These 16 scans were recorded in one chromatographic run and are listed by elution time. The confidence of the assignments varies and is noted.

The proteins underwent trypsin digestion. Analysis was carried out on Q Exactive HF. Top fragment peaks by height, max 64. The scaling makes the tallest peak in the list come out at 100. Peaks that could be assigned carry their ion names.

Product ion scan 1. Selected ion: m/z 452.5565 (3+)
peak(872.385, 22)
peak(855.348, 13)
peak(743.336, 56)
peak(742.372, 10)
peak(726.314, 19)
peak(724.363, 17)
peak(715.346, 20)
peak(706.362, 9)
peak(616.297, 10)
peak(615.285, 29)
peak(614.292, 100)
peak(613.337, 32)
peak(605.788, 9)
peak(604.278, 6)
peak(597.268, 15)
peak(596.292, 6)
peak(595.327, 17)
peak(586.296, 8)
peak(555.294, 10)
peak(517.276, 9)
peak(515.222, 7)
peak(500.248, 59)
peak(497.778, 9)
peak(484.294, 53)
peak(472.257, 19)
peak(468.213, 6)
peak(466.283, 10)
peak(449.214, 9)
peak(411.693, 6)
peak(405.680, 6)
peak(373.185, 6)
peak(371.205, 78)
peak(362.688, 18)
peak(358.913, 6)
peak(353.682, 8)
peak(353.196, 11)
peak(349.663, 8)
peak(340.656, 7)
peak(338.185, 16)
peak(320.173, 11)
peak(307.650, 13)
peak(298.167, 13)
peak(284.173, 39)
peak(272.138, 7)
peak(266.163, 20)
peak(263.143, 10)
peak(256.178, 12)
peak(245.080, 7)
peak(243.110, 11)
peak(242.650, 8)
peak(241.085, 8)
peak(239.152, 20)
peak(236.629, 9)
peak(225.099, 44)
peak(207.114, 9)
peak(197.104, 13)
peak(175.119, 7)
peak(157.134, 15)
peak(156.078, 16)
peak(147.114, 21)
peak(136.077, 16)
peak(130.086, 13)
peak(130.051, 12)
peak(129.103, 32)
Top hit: unknown

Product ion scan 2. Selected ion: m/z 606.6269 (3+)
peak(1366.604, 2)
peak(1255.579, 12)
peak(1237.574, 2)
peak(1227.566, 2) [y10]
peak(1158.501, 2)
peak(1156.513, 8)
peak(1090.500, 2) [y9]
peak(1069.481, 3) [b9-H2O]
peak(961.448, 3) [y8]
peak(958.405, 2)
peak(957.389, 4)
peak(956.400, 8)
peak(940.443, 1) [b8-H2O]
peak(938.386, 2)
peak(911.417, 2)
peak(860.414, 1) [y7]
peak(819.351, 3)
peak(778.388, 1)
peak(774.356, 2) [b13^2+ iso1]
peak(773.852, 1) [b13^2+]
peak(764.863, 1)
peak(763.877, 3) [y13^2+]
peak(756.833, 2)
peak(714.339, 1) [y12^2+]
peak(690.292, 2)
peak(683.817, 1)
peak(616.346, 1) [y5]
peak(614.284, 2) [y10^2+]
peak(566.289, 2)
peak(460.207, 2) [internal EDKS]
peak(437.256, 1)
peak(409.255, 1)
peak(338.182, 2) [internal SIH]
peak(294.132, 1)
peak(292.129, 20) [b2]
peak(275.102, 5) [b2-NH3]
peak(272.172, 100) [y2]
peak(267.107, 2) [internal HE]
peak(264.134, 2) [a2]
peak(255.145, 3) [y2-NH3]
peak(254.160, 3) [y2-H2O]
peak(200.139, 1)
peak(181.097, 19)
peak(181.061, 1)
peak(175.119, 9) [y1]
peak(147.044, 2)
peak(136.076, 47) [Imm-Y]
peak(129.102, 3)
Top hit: YQVSIHETEDKSD[Methyl]PR - 65%; alternatively YQVSIHETEDK[Methyl]SDPR - 15%; alternatively YQVSIHETED[Methyl]KSDPR - 5%

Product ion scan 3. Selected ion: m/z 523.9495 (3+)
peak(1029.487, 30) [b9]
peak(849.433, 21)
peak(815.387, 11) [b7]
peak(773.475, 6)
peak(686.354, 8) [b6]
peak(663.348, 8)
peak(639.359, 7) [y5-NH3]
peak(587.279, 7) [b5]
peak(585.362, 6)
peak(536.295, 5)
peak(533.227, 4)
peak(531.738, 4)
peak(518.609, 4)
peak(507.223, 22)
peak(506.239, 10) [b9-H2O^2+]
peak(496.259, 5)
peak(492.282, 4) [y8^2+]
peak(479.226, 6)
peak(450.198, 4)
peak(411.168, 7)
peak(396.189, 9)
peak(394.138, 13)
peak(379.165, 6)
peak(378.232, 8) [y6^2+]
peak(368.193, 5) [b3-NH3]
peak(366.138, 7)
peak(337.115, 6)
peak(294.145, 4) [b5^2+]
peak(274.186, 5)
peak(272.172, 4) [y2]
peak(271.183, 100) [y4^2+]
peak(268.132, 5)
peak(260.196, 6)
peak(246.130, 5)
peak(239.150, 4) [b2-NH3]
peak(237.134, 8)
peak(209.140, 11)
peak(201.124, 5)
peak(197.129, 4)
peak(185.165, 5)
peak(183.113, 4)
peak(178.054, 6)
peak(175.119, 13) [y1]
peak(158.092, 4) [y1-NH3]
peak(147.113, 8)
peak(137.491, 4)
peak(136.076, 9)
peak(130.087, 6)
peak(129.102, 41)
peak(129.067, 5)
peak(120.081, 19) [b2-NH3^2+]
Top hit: VRD[Methyl]DSVEVDLRPR - 60%; alternatively VRDD[Methyl]SVEVDLRPR - 20%; alternatively VR[Methyl]DDSVEVDLRPR - 5%

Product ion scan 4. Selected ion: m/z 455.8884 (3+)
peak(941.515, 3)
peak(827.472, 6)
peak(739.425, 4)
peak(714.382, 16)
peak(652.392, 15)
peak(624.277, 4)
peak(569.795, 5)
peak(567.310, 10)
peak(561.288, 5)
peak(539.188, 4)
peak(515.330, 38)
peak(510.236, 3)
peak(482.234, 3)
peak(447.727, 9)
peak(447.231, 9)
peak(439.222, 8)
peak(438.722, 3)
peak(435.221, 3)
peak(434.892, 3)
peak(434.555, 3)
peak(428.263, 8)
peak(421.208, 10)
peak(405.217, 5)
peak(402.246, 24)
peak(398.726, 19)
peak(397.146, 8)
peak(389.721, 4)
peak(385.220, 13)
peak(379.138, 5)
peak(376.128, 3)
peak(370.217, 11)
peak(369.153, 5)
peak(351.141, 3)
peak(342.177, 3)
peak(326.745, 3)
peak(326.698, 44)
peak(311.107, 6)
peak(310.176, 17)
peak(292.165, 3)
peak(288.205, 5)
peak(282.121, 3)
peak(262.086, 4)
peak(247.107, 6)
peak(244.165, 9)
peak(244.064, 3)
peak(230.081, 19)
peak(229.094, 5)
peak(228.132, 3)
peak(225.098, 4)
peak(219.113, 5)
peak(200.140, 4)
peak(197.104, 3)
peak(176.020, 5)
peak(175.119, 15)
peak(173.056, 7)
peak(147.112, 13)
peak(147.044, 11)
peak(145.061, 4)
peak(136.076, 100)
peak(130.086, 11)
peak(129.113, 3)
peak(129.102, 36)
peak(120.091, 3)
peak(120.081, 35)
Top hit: unknown

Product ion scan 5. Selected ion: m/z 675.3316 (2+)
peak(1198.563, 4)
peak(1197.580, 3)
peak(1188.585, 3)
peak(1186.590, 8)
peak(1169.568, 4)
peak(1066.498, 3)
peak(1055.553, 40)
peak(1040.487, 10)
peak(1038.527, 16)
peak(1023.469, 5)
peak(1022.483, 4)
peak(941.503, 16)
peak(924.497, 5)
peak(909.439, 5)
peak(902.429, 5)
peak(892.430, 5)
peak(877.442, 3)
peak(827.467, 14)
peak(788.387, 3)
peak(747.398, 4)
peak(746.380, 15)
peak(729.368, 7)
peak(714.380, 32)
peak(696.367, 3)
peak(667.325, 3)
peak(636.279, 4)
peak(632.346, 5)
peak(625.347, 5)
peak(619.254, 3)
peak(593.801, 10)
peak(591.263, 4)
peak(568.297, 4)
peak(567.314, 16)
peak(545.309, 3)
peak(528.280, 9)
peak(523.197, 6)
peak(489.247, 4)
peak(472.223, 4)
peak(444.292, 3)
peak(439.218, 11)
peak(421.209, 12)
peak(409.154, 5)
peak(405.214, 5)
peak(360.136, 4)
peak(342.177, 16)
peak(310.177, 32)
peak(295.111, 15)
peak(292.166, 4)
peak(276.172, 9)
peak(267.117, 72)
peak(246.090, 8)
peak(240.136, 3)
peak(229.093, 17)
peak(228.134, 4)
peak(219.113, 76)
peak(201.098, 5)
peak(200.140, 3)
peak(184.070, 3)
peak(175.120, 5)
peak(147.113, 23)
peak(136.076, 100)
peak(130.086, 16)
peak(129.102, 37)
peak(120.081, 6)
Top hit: not identified

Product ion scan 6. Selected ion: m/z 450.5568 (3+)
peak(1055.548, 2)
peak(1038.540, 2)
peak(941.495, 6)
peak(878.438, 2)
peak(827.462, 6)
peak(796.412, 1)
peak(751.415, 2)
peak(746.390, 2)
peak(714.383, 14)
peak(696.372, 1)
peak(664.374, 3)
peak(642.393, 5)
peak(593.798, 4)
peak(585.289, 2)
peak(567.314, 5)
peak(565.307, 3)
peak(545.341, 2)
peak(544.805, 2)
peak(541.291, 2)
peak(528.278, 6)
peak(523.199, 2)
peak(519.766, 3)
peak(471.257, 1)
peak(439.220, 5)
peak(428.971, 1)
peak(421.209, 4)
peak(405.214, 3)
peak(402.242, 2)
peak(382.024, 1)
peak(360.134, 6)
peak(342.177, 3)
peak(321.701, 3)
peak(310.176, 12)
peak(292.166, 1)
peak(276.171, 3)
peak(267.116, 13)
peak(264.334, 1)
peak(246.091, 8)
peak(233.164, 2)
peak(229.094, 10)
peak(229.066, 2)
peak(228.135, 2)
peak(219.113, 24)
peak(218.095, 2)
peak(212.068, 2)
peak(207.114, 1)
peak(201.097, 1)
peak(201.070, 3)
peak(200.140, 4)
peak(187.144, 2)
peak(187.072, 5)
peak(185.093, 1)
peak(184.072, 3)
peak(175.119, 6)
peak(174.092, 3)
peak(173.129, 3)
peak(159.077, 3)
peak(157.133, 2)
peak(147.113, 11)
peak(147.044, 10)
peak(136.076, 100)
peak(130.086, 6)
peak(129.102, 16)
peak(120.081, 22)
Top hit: no reliable match

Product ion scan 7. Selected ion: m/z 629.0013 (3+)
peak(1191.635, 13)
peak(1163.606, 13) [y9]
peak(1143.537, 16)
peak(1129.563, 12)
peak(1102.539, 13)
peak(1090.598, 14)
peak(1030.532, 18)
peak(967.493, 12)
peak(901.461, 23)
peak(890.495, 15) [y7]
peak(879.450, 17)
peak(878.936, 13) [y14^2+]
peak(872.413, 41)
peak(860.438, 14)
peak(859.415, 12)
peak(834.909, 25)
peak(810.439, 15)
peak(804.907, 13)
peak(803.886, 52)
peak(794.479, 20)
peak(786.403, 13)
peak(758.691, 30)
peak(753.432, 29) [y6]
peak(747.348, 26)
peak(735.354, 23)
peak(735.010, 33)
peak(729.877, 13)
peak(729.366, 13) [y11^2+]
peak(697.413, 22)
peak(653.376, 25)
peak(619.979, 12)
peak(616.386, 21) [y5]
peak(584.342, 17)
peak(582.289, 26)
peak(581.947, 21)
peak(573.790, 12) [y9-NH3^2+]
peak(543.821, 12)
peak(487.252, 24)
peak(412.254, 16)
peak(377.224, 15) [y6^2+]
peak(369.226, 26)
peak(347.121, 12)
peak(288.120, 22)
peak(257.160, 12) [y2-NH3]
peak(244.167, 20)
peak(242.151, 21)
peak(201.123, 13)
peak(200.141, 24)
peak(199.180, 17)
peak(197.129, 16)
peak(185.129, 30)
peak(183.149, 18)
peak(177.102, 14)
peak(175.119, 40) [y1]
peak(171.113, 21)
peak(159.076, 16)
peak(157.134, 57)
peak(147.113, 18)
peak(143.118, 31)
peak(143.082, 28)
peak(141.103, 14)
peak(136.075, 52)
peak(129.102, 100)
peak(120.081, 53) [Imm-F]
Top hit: KGELFFW[Oxidation]AHHQLTVR - 70%

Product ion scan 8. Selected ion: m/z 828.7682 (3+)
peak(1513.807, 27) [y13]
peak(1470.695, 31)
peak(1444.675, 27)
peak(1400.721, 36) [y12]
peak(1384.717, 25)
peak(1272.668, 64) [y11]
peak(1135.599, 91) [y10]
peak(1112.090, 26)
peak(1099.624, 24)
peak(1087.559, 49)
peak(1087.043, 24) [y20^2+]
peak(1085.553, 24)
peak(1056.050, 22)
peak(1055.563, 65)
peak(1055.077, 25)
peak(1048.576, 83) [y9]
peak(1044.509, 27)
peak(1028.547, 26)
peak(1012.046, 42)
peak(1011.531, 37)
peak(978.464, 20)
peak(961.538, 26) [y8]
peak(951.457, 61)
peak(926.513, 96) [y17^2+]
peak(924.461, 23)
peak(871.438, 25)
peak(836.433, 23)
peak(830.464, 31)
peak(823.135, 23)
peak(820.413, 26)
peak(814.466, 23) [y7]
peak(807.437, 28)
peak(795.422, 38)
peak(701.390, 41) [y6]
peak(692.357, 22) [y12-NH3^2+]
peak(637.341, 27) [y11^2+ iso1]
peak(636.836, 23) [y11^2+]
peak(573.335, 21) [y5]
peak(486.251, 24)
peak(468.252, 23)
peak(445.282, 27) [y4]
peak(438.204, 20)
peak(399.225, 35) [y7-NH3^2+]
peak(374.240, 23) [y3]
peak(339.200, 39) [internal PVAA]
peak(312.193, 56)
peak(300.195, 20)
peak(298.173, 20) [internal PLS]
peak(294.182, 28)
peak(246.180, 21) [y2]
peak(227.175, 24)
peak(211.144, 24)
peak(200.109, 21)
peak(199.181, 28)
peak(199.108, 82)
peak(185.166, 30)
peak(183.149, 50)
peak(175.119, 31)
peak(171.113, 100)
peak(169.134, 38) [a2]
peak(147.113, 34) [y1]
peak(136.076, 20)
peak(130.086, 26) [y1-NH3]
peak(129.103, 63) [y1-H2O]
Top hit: VPLSSM[Oxidation]PVAAIQHSSFLQQAQVK at M+2 - 85%
Order taken from the database: V1-L3, S4-M6, P7-A10

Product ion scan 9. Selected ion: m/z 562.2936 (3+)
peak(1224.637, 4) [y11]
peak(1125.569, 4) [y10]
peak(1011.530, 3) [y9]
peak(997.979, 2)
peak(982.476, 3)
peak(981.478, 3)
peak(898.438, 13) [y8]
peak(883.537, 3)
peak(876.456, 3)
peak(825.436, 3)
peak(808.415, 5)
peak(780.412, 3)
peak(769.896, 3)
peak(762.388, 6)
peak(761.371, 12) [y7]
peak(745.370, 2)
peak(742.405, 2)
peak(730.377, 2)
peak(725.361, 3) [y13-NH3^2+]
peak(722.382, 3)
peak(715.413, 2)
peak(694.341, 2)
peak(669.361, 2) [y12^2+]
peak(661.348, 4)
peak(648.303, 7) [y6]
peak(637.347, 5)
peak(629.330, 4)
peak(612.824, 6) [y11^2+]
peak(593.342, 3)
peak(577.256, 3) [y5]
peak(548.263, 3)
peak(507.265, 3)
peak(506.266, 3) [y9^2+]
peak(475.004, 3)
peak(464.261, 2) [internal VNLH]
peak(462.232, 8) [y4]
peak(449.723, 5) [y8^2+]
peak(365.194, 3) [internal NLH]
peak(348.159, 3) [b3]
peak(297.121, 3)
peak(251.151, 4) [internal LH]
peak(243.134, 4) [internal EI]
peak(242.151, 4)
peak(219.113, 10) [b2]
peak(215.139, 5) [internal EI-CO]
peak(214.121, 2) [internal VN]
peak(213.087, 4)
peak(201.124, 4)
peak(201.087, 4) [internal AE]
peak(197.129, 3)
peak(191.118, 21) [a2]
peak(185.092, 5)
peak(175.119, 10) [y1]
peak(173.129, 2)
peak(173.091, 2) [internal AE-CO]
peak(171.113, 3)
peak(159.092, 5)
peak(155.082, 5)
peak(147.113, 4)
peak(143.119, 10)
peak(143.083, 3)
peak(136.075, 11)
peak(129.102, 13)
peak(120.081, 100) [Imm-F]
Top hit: FAEIVNLHLADGSE[Methyl]R - 85%
Error: +0.6 ppm
Order taken from the database: F1-A2, G12-E14

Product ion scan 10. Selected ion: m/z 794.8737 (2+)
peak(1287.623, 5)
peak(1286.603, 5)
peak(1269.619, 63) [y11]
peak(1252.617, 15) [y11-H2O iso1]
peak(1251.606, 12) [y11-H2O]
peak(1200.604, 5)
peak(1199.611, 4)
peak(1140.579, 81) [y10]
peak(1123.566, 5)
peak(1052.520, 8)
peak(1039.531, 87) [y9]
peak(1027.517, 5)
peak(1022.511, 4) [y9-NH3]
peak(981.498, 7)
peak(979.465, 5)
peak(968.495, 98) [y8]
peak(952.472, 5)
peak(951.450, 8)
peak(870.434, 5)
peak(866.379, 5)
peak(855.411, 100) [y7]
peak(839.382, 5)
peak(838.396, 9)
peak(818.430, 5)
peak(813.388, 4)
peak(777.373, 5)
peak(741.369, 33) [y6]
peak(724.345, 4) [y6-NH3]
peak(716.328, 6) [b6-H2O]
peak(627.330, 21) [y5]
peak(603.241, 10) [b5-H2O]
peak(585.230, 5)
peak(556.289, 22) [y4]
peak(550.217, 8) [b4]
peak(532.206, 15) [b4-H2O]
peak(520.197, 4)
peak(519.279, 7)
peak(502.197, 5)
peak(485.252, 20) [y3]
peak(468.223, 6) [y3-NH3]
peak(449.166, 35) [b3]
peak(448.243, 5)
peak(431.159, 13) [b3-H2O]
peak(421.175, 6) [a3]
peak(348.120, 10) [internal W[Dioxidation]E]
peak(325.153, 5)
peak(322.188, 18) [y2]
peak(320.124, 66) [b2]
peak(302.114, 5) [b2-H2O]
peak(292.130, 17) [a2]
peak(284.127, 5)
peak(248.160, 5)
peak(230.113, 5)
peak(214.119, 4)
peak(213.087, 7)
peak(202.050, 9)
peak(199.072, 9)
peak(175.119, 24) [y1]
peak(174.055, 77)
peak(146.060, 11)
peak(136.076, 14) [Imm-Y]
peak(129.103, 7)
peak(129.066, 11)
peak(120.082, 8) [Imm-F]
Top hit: TW[Dioxidation]ETAINNAAYFR - 90%
Error: +0.7 ppm
Order taken from the database: T1-W2

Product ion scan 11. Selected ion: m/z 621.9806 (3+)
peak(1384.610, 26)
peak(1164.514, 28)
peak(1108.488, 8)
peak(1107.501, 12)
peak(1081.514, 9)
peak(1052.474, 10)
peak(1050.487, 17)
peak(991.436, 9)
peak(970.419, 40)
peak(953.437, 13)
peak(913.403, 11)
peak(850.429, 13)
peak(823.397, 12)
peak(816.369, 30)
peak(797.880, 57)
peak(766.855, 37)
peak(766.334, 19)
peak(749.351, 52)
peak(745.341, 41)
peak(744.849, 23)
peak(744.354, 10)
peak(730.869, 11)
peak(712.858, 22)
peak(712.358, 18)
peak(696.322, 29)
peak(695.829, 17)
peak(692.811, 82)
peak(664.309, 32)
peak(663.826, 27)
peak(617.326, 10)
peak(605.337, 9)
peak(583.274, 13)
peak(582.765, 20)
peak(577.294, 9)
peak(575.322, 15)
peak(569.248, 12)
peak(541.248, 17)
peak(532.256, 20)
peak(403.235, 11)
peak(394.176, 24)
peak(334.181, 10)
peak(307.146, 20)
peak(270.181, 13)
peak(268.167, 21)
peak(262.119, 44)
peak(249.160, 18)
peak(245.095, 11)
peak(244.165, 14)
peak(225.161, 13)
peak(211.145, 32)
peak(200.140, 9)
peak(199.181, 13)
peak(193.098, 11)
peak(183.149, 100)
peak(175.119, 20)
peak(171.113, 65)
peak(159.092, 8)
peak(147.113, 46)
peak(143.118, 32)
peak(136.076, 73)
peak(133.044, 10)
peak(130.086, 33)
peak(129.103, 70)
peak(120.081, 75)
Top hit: no reliable match

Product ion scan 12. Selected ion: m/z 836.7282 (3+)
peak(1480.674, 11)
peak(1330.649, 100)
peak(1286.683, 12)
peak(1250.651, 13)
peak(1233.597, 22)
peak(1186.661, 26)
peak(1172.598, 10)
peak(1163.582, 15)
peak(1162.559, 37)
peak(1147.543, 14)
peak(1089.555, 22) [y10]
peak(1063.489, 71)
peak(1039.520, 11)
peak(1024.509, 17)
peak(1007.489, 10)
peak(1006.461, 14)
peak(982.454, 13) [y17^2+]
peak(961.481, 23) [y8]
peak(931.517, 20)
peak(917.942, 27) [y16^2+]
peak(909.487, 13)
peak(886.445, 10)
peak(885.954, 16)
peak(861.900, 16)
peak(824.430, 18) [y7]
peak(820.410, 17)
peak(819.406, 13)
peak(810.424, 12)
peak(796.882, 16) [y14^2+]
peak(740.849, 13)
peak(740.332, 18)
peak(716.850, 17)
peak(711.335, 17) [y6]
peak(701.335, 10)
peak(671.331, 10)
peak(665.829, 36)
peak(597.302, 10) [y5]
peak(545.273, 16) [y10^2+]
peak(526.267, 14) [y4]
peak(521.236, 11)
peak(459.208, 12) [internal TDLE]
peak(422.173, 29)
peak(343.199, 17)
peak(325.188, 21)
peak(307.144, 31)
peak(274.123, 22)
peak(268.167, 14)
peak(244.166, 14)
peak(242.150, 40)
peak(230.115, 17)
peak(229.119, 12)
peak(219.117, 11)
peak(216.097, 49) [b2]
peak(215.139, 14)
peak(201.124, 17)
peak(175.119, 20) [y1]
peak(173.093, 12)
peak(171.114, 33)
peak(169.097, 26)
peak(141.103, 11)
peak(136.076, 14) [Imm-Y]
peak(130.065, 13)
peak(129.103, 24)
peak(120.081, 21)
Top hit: SQTDLELEVE[Methyl]NM[Oxidation]GAHLNAYTSR - 40%; alternatively SQTDLELE[Methyl]VENM[Oxidation]GAHLNAYTSR - 35%

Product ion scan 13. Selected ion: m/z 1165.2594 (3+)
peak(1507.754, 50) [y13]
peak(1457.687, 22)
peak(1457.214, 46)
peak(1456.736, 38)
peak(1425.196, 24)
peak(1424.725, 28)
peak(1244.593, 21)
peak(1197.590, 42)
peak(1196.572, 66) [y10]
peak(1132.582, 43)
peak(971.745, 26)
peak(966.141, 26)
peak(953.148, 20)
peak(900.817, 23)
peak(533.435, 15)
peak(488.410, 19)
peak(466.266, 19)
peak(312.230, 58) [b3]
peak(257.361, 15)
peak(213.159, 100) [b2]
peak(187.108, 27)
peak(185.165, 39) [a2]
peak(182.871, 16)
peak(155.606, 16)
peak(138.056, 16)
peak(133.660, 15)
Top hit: VLVVGNPANTNALIC[Carbamidomethyl]SQYAPTIPKENFSAM[Oxidation]TR at M+1 - 55%; alternatively VLVVGNPANTNALIC[Carbamidomethyl]SQYAPTIP[Oxidation]KENFSAMTR at M+1 - 5%

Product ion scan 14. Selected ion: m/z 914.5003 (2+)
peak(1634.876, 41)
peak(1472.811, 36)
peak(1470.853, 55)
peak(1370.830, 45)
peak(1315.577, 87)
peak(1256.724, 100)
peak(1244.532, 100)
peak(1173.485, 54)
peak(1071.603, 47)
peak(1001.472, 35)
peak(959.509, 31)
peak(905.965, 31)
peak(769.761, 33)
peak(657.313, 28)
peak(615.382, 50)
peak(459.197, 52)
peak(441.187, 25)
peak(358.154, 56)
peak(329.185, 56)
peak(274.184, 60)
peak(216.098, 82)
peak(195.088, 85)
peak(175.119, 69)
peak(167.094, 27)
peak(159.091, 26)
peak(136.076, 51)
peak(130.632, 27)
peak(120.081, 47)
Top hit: no peptide assigned

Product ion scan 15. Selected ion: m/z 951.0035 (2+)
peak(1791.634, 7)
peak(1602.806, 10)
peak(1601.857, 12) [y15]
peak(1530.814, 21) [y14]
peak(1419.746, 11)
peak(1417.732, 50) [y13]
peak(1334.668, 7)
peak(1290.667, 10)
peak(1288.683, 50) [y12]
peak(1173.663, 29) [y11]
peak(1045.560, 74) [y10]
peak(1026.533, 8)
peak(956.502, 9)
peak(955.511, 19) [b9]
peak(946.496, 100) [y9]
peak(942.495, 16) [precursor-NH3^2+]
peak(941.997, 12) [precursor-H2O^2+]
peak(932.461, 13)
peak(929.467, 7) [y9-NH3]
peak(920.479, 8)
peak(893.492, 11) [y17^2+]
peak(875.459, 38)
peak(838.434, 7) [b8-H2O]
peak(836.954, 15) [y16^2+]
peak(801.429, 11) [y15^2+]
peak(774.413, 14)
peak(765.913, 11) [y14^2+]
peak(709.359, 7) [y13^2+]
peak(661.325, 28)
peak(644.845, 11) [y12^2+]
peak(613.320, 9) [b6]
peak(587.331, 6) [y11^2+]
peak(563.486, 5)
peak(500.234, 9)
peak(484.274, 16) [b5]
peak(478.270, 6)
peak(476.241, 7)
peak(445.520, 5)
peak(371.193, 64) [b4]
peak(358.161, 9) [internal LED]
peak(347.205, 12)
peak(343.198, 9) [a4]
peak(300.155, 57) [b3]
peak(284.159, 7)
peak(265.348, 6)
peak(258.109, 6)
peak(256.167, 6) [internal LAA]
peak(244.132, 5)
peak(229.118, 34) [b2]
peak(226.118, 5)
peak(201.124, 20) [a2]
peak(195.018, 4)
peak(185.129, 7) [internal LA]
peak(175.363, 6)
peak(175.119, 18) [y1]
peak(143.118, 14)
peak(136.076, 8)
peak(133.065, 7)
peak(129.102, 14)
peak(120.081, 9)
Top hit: DLAALEDKVSTLGAE[Methyl]AQR - 80%

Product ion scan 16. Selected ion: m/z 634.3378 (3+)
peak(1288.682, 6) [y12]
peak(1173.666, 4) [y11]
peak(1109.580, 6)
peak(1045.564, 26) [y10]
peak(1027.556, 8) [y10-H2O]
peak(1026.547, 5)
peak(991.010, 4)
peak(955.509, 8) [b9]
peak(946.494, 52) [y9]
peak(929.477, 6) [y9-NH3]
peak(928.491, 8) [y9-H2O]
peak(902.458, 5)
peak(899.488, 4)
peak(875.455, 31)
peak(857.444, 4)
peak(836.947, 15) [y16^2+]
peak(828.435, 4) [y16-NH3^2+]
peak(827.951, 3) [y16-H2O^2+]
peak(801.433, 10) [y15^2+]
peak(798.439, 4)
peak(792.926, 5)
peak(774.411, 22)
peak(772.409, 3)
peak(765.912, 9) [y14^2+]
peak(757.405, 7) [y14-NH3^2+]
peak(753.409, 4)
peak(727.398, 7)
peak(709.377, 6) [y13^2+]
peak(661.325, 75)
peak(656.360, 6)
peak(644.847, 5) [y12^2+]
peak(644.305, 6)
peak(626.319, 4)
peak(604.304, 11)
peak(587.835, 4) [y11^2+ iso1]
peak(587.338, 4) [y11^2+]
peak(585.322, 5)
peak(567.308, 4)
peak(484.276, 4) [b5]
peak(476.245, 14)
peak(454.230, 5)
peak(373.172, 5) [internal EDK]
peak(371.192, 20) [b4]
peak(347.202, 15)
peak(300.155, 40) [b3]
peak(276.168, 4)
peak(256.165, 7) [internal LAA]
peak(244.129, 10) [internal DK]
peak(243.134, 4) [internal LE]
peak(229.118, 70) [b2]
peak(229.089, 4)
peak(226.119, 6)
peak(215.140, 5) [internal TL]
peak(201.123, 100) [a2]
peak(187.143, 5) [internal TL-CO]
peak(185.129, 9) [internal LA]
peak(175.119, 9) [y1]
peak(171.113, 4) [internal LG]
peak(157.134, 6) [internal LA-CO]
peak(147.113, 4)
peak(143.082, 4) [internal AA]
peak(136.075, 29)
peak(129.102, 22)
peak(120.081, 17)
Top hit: DLAALEDKVSTLGAE[Methyl]AQR - 80%